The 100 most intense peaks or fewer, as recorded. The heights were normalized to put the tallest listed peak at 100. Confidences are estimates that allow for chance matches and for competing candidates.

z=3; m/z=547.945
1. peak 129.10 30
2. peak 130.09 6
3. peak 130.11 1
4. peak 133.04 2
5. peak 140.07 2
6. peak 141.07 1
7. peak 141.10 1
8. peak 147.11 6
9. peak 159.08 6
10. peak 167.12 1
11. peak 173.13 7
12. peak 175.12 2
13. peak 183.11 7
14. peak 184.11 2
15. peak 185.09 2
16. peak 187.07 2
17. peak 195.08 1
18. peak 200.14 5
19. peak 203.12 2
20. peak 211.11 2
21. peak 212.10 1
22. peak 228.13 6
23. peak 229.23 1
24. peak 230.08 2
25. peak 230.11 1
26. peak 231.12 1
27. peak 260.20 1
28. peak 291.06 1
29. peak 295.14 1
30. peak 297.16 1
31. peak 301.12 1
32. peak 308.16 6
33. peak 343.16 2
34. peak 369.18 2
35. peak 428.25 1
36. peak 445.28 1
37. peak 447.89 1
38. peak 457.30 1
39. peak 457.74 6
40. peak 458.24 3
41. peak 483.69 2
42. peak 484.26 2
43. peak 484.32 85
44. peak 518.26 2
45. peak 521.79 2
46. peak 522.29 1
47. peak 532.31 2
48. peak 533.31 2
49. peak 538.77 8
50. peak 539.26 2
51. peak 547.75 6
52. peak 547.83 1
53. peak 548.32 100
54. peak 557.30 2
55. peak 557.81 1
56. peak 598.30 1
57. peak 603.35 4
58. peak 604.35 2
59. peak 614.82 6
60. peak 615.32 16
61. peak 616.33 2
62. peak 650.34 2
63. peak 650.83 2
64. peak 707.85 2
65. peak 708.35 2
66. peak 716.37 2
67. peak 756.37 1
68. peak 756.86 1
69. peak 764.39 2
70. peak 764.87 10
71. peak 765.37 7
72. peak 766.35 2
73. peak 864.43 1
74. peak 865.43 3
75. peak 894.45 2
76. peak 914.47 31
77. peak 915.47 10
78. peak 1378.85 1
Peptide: INDAN[+0.9840]AKPTTPSQQR 0.99
Formula: C67H112N22O26
Calculated monoisotopic mass: 1640.8118 Da
Share of listed intensity explained: 29%
Bonds covered: 11 of 14
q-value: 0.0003
Fragment matches: {"175.12": "y1", "200.14": "a2", "211.11": "b2-NH3", "228.13": "b2", "301.12": "internal NDA", "308.16": "y5++", "343.16": "b3", "428.25": "internal KPTT", "457.74": "y8++", "458.24": "y8++ 13C", "518.26": "y4", "521.79": "y9++", "522.29": "y9++ 13C", "557.30": "y10++", "598.30": "y5-NH3", "614.82": "y11++", "615.32": "y5", "650.34": "y12++", "707.85": "y13++", "716.37": "y6", "756.37": "y14-NH3++", "756.86": "y14-NH3++ 13C", "764.87": "y14++", "765.37": "y14++ 13C", "914.47": "y8", "915.47": "y8 13C"}

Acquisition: Derived from Trichoplax sp. H2. The sample: material: whole animals. For digestion, trypsin was used. Fragmentation was carried out by HCD, with Q Exactive as the instrument.